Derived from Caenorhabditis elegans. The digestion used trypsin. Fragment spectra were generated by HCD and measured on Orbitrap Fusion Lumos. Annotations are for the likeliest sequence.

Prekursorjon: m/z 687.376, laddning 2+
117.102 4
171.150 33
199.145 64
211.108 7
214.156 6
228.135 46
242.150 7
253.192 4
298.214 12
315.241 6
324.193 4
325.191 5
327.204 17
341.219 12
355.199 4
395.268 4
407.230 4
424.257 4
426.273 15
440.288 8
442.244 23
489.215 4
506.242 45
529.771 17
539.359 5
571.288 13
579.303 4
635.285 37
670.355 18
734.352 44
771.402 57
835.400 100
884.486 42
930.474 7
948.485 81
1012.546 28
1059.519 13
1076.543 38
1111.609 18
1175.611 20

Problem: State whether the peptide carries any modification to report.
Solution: Affirmative: oxidation on M10.

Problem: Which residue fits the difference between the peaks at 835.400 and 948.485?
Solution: A gap of 113.085 fits leucine or isoleucine (L/I), residue mass 113.084.

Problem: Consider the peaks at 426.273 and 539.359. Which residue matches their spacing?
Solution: The residue matching the gap of 113.086 is leucine or isoleucine (L/I), residue mass 113.084.

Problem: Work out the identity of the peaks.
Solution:
171.150 a2
199.145 b2
214.156 QL-CO internal
228.135 VQ internal
242.150 QL internal
298.214 b3
327.204 VVQ internal
341.219 VQL internal
426.273 b4
440.288 VVQL internal
442.244 y4-CH4SO
489.215 y4-NH3
506.242 y4
529.771 y9-H2O²⁺
539.359 b5
571.288 y5-CH4SO
579.303 y10-H2O²⁺
635.285 y5
670.355 y6-CH4SO
734.352 y6
771.402 y7-CH4SO
835.400 y7
884.486 y8-CH4SO
930.474 y8-H2O
948.485 y8
1012.546 y9-CH4SO
1059.519 y9-NH3
1076.543 y9
1111.609 y10-CH4SO
1175.611 y10

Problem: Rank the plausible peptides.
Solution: VVVQLTVEPM(+15.99)SR, 99%

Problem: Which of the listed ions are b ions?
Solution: b2, b3, b4 and b5.

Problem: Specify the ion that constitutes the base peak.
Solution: What appears at m/z 835.400 is y7, namely the last 7 residues (TVEPMSR), charge 1+.